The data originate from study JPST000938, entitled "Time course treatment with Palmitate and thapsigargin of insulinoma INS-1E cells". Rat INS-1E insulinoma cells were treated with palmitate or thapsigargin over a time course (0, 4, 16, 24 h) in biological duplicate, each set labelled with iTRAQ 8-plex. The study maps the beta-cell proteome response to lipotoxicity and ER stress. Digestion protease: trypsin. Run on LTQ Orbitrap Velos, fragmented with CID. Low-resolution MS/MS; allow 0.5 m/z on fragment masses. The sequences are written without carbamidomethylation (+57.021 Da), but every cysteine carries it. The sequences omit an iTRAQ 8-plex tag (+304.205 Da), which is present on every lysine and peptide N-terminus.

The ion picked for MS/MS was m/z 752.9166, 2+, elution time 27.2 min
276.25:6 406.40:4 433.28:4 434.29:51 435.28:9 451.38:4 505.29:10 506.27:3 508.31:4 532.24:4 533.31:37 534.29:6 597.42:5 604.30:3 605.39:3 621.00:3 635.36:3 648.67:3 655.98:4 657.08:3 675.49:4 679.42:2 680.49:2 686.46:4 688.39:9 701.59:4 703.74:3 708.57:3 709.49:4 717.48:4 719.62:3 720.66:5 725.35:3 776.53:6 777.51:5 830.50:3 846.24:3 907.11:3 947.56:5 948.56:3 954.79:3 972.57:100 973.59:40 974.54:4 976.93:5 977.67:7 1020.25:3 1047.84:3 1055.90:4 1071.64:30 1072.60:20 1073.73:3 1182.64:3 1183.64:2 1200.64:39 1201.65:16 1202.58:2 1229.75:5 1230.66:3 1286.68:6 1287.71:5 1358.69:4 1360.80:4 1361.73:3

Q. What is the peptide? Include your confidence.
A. EVPVTAAQETR
Estimated probability: 0.99

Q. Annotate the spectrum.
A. 276.25 -> y2 | 406.40 -> a1 | 434.29 -> b1 | 435.28 -> b1 13C | 505.29 -> a2 | 533.31 -> y4 | 534.29 -> y4 13C | 604.30 -> y5 | 675.49 -> y6 | 701.59 -> a4 | 776.53 -> y7 | 830.50 -> b5 | 972.57 -> y9 | 973.59 -> y9 13C | 1071.64 -> y10 | 1072.60 -> y10 13C | 1229.75 -> b9 | 1230.66 -> b9 13C